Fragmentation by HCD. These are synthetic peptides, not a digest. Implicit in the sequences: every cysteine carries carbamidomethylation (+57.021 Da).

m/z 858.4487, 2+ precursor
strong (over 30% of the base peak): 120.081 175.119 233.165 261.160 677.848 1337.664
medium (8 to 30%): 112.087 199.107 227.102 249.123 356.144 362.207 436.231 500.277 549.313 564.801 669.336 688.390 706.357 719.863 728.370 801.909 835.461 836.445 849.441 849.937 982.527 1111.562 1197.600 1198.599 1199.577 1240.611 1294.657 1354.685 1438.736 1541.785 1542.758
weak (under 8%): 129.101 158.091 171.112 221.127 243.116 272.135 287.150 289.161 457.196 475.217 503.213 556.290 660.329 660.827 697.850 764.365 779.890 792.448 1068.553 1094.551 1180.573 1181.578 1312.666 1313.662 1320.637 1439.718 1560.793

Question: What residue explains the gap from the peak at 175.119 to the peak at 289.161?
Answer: Measured gap 114.042 versus residue mass 114.043: a match to asparagine (N).

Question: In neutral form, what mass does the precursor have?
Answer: 1714.883 Da, calculated as (m/z − 1.00728) × 2.

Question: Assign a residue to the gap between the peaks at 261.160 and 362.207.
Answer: Observed difference: 101.047. Matching residue: threonine (T). Residue mass: 101.048.

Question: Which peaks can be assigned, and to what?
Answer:
y(1) 175.119
y(2) 289.161
y(3) 436.231
y(4) 549.313
y(7)²⁺ 500.277
y(8)²⁺ 564.801
y(10) 1354.685
y(10)²⁺ 677.848
y(11)²⁺ 728.370
y(12)²⁺ 801.909
b(2) 261.160
b(3) 362.207
b(12) 1541.785
y(1)-NH3 158.091
y(2)-NH3 272.135
y(5)-NH3 688.390
y(6)-NH3 835.461
y(7)-NH3 982.527
y(8)-NH3 1111.562
y(8)-NH3²⁺ 556.290
y(9)-NH3 1240.611
y(10)-NH3 1337.664
y(10)-NH3²⁺ 669.336
y(11)-NH3²⁺ 719.863
a(2) 233.165
precursor-H2O²⁺ 849.441
precursor-NH3²⁺ 849.937
int. TP-CO 171.112
int. TP 199.107
int. FT-CO 221.127
int. PE 227.102
int. FT 249.123
int. PEE 356.144
int. TPEE 457.196
int. FTPE 475.217
int. PEEF 503.213
imm(R-NH3) 112.087
imm(F) 120.081

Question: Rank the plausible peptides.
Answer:
* LFTPEEFFRIFNR | 99%

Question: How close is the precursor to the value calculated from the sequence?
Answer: That is an error of -0.2 ppm, since the calculated m/z is 858.4488.

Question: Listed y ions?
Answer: y1, y2, y3, y4, y7, y8, y10, y11 and y12.